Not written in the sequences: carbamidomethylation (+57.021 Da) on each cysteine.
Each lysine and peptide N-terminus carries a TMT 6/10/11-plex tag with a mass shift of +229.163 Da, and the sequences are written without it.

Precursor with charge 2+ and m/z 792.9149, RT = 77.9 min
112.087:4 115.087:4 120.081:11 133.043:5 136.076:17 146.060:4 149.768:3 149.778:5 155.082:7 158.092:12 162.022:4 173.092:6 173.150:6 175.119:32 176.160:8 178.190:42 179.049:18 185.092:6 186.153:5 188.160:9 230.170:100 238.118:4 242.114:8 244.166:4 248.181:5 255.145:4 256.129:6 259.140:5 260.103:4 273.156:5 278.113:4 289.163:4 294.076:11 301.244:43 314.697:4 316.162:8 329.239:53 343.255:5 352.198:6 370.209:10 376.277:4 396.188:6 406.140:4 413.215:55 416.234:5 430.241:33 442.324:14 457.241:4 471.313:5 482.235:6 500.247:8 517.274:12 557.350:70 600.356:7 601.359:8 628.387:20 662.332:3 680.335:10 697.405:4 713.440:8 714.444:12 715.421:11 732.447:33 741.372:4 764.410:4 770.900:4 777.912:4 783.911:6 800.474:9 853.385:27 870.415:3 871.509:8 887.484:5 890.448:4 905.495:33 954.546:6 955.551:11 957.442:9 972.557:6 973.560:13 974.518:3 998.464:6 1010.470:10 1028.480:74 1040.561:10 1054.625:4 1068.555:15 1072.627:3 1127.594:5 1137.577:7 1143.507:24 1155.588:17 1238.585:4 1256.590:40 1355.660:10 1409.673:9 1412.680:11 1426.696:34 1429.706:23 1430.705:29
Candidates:
1) VLDASW(kyn)YSPGTR, probability 90%
PTMs: oxidation to kynurenine on W6 | Theoretical neutral mass: 1583.8147 Da | Intensity explained: 63% | Bonds covered: 9 of 11 | Taxon: Homo sapiens | Measured neutral mass: 1583.815 Da
Peak labels:
| m/z | ion |
|---|---|
| 230.170 | cleaved tag |
| 1028.480 | y9+ |
| 557.350 | b3+ |
| 413.215 | y4-NH3+ |
| 329.239 | b1+ |
| 301.244 | a1+ |
| 1256.590 | y11+ |
| 430.241 | y4+ |
| 905.495 | b6+ |
| 175.119 | y1+ |
| 853.385 | y7-NH3+ |
| 1143.507 | y10+ |
| 628.387 | b4+ |
| 136.076 | immonium Y |
| 1155.588 | b8+ |
| 1068.555 | b7+ |
| 442.324 | b2+ |
| 158.092 | y1-NH3+ |
| 517.274 | y5+ |
| 715.421 | b5+ |
| 1040.561 | a7+ |
| 680.335 | y6+ |
| 1010.470 | y9-H2O+ |
| 957.442 | y8+ |
| 500.247 | y5-NH3+ |
| 316.162 | y3-NH3+ |
| 242.114 | int. SPG |
| 155.082 | int. PG |
| 1137.577 | b8-H2O+ |
| 256.129 | int. PGT |
| 783.911 | p-H2O++ |
| 185.092 | int. SP |
| 887.484 | b6-H2O+ |
| 259.140 | y2-NH3+ |
| 1127.594 | a8+ |
| 112.087 | immonium R-NH3 |
| 238.118 | int. PGT-H2O |
| 1238.585 | y11-H2O+ |
| 278.113 | int. SW(kyn) |
| 697.405 | b5-H2O+ |
| 260.103 | int. SW(kyn)-H2O |
| 870.415 | y7+ |
| 662.332 | y6-H2O+ |

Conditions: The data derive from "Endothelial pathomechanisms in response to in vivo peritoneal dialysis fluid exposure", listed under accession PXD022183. The sample comes from Homo sapiens. Digestion enzyme: trypsin. Recorded with HCD fragmentation (instrument: Q Exactive).